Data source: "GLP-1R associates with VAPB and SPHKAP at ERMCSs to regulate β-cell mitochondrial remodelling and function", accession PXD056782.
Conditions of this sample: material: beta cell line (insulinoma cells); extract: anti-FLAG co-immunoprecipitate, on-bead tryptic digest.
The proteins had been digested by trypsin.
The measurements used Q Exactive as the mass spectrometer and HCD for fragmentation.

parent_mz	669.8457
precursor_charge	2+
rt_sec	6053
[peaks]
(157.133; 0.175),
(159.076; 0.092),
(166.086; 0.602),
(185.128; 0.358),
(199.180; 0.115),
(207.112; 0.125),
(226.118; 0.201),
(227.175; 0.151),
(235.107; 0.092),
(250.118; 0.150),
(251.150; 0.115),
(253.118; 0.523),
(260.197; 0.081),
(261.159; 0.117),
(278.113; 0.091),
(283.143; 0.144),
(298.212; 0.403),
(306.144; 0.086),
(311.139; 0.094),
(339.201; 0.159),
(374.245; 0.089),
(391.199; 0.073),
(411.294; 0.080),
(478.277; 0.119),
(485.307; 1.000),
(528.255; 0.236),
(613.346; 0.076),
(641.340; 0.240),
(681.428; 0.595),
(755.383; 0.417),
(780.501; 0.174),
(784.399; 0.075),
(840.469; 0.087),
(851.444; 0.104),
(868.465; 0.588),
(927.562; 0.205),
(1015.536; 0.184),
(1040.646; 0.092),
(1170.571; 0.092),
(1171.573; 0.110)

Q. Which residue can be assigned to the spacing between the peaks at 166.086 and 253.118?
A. Gap of 87.032 observed, consistent with residue mass 87.032 for serine (S).

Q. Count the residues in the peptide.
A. A total of 11 residues.

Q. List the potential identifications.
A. NYIHLNLFASF
Confidence: 0.99

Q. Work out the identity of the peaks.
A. 166.086 -> y1, 235.107 -> y2-H2O, 250.118 -> a2, 253.118 -> y2, 278.113 -> b2, 306.144 -> y3-H2O, 391.199 -> b3, 478.277 -> IHLN internal, 528.255 -> b4, 613.346 -> a5, 641.340 -> b5, 755.383 -> b6, 840.469 -> a7, 851.444 -> b7-NH3, 868.465 -> b7, 1015.536 -> b8

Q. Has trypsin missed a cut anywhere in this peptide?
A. Missed cleavages: none.

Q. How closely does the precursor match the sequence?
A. Using the theoretical m/z of 669.8457, one obtains an error of 0.0 ppm.